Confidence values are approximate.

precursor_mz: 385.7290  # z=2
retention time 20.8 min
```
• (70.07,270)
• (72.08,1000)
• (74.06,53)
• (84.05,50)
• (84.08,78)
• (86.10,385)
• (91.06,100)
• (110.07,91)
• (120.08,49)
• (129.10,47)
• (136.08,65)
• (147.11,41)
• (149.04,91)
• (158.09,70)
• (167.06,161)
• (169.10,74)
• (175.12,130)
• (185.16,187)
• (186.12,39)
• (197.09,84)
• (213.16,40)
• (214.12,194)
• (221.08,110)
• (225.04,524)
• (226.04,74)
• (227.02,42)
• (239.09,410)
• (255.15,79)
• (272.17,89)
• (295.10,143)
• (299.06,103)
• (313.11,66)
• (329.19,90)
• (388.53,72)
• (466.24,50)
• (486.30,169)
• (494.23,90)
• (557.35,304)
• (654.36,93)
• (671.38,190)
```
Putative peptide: VNATLPR
Confidence: 99%
Runners-up: none found
PTMs: none | Chemical formula: C33H59N11O10 | Backbone bonds with an ion: 5 of 6 | From protein: DNA topoisomerase 1 (topA, A1AZS7) | Location: 790-796 | Order not fixed by the main ion series: T4-L5
Fragment matches:
```
• (70.07,270) <imm(P)>
• (72.08,1000) <imm(V)>
• (74.06,53) <imm(T)>
• (84.05,50) <unassigned>
• (84.08,78) <unassigned>
• (86.10,385) <imm(L/I)>
• (91.06,100) <unassigned>
• (110.07,91) <unassigned>
• (120.08,49) <unassigned>
• (129.10,47) <unassigned>
• (136.08,65) <unassigned>
• (147.11,41) <unassigned>
• (149.04,91) <unassigned>
• (158.09,70) <y1-NH3>
• (167.06,161) <unassigned>
• (169.10,74) <unassigned>
• (175.12,130) <y1>
• (185.16,187) <unassigned>
• (186.12,39) <a2>
• (197.09,84) <b2-NH3>
• (213.16,40) <unassigned>
• (214.12,194) <b2>
• (221.08,110) <unassigned>
• (225.04,524) <unassigned>
• (226.04,74) <unassigned>
• (227.02,42) <unassigned>
• (239.09,410) <unassigned>
• (255.15,79) <y2-NH3>
• (272.17,89) <y2>
• (295.10,143) <unassigned>
• (299.06,103) <unassigned>
• (313.11,66) <unassigned>
• (329.19,90) <unassigned>
• (388.53,72) <unassigned>
• (466.24,50) <unassigned>
• (486.30,169) <y4>
• (494.23,90) <unassigned>
• (557.35,304) <y5>
• (654.36,93) <y6-NH3>
• (671.38,190) <y6>
```

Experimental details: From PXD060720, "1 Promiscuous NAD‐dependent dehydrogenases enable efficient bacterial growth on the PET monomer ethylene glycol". Sample species: Paracoccus denitrificans SD1. Proteolysis was carried out with trypsin. MS/MS on Orbitrap Exploris 480, fragmentation by HCD.